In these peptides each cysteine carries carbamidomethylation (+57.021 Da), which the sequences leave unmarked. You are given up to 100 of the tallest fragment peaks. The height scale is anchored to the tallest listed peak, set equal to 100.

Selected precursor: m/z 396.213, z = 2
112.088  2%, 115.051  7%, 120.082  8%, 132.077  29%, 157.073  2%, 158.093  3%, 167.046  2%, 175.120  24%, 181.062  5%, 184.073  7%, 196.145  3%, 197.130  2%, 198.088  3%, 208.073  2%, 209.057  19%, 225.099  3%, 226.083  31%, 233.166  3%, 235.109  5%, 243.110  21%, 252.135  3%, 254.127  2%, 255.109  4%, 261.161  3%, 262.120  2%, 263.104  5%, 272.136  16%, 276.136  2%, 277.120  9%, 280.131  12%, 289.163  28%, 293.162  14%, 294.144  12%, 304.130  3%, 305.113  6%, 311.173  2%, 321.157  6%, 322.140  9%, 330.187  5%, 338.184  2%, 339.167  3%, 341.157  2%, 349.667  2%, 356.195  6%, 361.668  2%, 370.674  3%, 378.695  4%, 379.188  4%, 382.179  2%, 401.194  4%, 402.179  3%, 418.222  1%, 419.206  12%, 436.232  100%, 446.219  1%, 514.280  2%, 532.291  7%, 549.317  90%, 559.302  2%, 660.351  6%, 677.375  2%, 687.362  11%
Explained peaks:
436.232	y3
549.317	y4
226.083	b2-NH3
289.163	y2
175.120	y1
243.110	b2
272.136	y2-NH3
419.206	y3-NH3
120.082	imm(F)
532.291	y4-NH3
660.351	y5-NH3
356.195	b3
158.093	y1-NH3
233.166	internal-LF-CO
339.167	b3-NH3
225.099	b2-H2O
261.161	internal-LF
112.088	imm(R-NH3)
262.120	internal-FN
677.375	y5
338.184	b3-H2O
418.222	y3-H2O
Candidate: NQLFNR, probability 0.99
Molecular formula: C34H54N12O10
Calculated mass: 790.4086 Da
Matched intensity: 63%
Bonds covered: 5 of 5
Source protein: EPM2A-interacting protein 1 (EPM2AIP1, Q7L775)
Residues: 163-168
Organism: Homo sapiens

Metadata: The material is from Homo sapiens. Protein digestion was performed with trypsin. The peptide ions were fragmented by HCD.